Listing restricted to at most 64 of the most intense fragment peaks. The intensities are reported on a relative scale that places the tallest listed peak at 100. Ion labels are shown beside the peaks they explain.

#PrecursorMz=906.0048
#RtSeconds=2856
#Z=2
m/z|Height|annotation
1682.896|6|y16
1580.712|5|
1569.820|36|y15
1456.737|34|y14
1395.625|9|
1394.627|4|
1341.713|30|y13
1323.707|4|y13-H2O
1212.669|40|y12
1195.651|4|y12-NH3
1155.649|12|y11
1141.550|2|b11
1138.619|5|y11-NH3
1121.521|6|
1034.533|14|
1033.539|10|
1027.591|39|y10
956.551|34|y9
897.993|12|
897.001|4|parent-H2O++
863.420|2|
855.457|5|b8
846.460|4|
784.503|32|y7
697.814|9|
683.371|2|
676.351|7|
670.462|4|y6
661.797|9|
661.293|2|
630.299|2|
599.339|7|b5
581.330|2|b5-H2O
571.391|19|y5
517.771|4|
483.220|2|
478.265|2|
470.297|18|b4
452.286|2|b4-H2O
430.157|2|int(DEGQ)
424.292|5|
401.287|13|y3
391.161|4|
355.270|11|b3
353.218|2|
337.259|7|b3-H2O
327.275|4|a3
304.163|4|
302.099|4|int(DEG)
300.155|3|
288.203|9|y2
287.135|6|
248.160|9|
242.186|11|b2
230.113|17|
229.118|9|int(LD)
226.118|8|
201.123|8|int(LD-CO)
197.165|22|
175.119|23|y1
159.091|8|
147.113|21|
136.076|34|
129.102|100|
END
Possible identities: {"KILDEGQAGDNVGLLLR": "99%"}
PTMs: none
Theoretical neutral mass: 1809.9949 Da
Precursor mass error: +0.1 ppm
Share of listed intensity explained: 56%
Bonds covered: 14 of 16
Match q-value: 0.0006
Neutral mass: 1809.995 Da

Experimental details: Enzyme used for proteolysis: trypsin. Source instrument: Q Exactive HF.